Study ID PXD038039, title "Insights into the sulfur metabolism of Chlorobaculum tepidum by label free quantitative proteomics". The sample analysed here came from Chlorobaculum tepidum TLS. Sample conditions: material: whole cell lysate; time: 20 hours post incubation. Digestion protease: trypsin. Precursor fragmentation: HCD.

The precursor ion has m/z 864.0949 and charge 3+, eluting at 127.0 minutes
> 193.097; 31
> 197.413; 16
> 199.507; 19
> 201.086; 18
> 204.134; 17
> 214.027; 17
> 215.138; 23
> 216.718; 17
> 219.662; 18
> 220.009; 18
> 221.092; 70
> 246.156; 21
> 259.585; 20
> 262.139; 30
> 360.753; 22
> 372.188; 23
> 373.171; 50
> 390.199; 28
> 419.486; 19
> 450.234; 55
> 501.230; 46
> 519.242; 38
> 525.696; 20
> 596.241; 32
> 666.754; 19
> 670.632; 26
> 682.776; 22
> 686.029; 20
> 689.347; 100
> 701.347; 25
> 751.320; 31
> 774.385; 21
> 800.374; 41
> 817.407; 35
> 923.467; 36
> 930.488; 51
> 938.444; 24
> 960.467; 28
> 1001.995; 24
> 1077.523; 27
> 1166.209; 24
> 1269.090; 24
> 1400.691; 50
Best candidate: YGSGIITLHGQTGDIM[+15.9949]LQGIEQDK (probable)
Modified residues: oxidation on M16 | Mass error: -4.5 ppm | Bonds covered: 9 of 23 | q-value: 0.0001 | From protein: Sulfite reductase, dissimilatory-type, alpha subunit (dsrA-1, Q8K5E9) | Protein's organism: Chlorobaculum tepidum | Precursor neutral mass: 2589.263 Da
Peak assignments:
193.097	a2
215.138	IT internal
221.092	b2
262.139	y2
372.188	y3-H2O
373.171	y3-NH3
390.199	y3
501.230	y4-H2O
519.242	y4
689.347	y6
800.374	y7-NH3
817.407	y7
930.488	y8
1077.523	y9
1400.691	b14